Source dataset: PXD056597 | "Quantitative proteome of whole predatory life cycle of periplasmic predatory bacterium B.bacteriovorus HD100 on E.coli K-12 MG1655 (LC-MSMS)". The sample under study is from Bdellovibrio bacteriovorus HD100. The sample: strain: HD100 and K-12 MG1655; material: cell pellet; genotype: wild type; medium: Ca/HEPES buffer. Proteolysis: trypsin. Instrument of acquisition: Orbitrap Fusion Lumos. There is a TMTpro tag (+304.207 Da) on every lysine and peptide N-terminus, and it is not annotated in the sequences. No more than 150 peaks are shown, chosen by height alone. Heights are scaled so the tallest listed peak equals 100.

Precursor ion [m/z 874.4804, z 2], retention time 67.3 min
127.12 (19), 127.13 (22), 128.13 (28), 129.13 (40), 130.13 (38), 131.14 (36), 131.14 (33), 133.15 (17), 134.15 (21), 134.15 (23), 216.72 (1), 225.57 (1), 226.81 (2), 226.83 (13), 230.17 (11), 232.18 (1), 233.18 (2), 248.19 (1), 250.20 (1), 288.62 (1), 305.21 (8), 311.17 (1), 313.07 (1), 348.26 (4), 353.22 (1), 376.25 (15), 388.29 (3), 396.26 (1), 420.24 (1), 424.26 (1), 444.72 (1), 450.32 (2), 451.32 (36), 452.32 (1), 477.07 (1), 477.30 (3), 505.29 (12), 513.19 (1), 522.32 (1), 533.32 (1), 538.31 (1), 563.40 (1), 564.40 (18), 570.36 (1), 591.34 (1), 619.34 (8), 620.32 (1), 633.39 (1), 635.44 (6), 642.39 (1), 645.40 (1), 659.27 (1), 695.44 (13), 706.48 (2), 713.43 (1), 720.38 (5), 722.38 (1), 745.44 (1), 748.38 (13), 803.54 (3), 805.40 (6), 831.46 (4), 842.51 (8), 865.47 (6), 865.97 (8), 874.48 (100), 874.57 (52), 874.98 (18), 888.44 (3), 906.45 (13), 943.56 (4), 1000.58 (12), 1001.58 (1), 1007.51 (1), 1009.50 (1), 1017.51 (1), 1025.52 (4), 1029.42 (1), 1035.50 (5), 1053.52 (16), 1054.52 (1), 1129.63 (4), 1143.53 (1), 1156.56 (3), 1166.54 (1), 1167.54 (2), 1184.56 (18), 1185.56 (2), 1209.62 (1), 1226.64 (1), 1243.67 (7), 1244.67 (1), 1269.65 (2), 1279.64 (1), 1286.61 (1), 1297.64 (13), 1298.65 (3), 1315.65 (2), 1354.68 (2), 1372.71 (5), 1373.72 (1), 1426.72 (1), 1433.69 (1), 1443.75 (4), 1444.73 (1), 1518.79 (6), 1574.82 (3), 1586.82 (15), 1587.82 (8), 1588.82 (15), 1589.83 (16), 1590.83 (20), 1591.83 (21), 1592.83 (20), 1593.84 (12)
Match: AENEGTFMLK 99%
PTMs: only the fixed ones | Molecular formula: C65[13C]14H128N14[15N]4O23S | Calculated mass: 1746.9472 Da | Precursor error: -0.5 ppm | Explained intensity: 71% | Bonds covered: 9 of 9
Labelled peaks: 874.48 = p++; 129.13 = reporter ion; 130.13 = reporter ion; 451.32 = y1; 131.14 = reporter ion; 131.14 = reporter ion; 128.13 = reporter ion; 134.15 = reporter ion; 127.13 = reporter ion; 134.15 = reporter ion; 127.12 = reporter ion; 564.40 = y2; 1184.56 = b8; 874.98 = p++ isotope; 133.15 = reporter ion; 1053.52 = b7; 376.25 = b1; 748.38 = b4; 695.44 = y3; 1297.64 = b9; 906.45 = b6; 1000.58 = y6; 505.29 = b2; 842.51 = y4; 305.21 = intact tag; 619.34 = b3; 865.97 = p-NH3++; 1243.67 = y8; 805.40 = b5; 865.47 = p-H2O++; 1035.50 = b7-H2O; 720.38 = a4; 1372.71 = y9; 1129.63 = y7; 943.56 = y5; 348.26 = a1; 1025.52 = a7; 888.44 = b6-H2O; 1156.56 = a8; 1298.65 = b9 isotope; 477.30 = a2; 1185.56 = b8 isotope; 1167.54 = b8-NH3; 1269.65 = a9; 1166.54 = b8-H2O; 591.34 = a3; 1054.52 = b7 isotope; 1001.58 = y6 isotope; 1226.64 = y8-NH3; 1279.64 = b9-H2O; 1373.72 = y9 isotope; 452.32 = y1 isotope; 1244.67 = y8 isotope